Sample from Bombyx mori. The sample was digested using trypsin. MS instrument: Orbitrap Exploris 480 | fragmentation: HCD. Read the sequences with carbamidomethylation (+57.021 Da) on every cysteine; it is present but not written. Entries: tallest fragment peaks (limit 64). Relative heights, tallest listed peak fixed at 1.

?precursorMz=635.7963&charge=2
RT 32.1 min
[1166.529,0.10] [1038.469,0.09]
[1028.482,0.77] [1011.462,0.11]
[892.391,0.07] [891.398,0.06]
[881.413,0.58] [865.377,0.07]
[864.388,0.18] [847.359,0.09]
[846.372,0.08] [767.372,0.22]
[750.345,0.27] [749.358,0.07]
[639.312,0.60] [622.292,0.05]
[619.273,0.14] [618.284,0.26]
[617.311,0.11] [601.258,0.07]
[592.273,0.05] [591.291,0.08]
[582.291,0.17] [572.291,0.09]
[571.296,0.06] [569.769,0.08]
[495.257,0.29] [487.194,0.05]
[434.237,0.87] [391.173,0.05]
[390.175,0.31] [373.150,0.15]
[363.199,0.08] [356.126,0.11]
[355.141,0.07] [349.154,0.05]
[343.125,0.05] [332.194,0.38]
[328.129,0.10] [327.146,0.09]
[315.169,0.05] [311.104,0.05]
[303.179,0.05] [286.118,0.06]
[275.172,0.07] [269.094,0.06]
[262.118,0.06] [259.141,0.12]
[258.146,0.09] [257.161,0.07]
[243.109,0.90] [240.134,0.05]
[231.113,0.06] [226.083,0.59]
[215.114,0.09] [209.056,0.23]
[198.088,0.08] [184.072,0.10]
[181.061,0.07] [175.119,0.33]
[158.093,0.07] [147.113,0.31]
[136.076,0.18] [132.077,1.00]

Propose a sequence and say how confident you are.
{"NQFNQGSYGQK": 0.99}

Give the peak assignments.
136.076: Y immonium
147.113: y1
215.114: a2
226.083: b2-NH3
243.109: b2
257.161: y2-H2O
258.146: y2-NH3
262.118: int(FN)
275.172: y2
315.169: y3-NH3
332.194: y3
349.154: int(YGQ)
373.150: b3-NH3
390.175: b3
487.194: b4-NH3
495.257: y4
569.769: y10-H2O^2
582.291: y5
639.312: y6
749.358: y7-H2O
750.345: y7-NH3
767.372: y7
864.388: y8-NH3
881.413: y8
1011.462: y9-NH3
1028.482: y9

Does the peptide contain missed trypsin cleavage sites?
Zero.

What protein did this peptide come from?
Peptidase S1 domain-containing protein (A0A8R2AL68), residues 785 to 795; the same sequence is also encoded elsewhere (other genes: 1).